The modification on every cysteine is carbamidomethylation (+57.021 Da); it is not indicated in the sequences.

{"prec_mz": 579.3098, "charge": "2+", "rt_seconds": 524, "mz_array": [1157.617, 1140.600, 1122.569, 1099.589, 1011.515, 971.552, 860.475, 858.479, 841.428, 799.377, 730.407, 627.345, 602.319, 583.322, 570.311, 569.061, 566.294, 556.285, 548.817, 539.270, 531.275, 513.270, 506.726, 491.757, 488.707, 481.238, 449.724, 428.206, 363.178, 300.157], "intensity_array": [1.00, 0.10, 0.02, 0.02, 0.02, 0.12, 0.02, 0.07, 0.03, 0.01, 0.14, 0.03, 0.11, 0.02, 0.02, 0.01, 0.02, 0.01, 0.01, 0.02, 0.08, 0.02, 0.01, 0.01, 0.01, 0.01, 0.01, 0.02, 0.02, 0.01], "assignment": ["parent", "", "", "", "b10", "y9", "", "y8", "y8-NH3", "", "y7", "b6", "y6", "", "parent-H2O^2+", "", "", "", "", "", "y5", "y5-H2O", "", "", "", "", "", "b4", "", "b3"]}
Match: GEIQKAPASEK (confidence 99%)
Modifications: none; Molecular formula: C49H84N14O18; Calculated mass: 1156.6088 Da; Precursor mass error: -3.2 ppm; Share of listed intensity explained: 83%; Backbone bonds with an ion: 6 of 10; Protein: WG containing repeat-containing protein (SAMN05444388_101841, A0A1M5HFM2); Residues: 105-115; Taxon: Flavobacterium johnsoniae; Residues whose order the peaks leave open: G1-E2, P7-E10

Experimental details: This one is from Flavobacterium johnsoniae. Proteins were cut into peptides with trypsin. Instrument = timsTOF Pro.